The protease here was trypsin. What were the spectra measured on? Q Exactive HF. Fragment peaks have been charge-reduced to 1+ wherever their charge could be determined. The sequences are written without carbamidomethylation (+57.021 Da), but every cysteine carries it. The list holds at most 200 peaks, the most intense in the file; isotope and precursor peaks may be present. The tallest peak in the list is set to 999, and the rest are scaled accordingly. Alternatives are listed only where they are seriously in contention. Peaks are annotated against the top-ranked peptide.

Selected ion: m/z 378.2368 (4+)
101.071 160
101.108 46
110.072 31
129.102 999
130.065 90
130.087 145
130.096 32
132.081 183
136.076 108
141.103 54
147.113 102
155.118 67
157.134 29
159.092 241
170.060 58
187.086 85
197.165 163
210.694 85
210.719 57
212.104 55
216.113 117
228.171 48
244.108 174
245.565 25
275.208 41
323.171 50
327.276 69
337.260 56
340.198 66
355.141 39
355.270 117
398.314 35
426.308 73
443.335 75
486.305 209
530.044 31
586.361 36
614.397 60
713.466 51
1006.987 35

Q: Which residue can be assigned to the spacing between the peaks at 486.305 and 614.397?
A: With a residue mass of 128.095, lysine (K) matches the gap of 128.092.

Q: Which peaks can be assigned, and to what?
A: 147.11: y_1 +K; 275.21: y_2 +K; 486.31: y_4 +PN; 614.40: y_5 +K; 713.47: y_6 +V; 355.27: b_3 +KIL; 426.31: b_4 +A; 129.10: y_1-18; 130.09: y_1-17; 337.26: b_3-18; 101.11: a_1; 327.28: a_3; 398.31: a_4; 340.20: internal KPN; 101.07: Imm-Q; 159.09: Imm-W

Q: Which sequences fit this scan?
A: KILAQGWVKPNKK (confident, 99%)

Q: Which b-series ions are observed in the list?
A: b3 and b4.

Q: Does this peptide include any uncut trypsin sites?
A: Missed cleavage count: 2; located after K1 and K12.

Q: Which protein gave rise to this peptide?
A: DNA topoisomerase (topB, Q0K5G1), residues 363 to 375.

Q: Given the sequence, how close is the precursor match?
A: The deviation from the calculated m/z of 378.2371 is -0.7 ppm.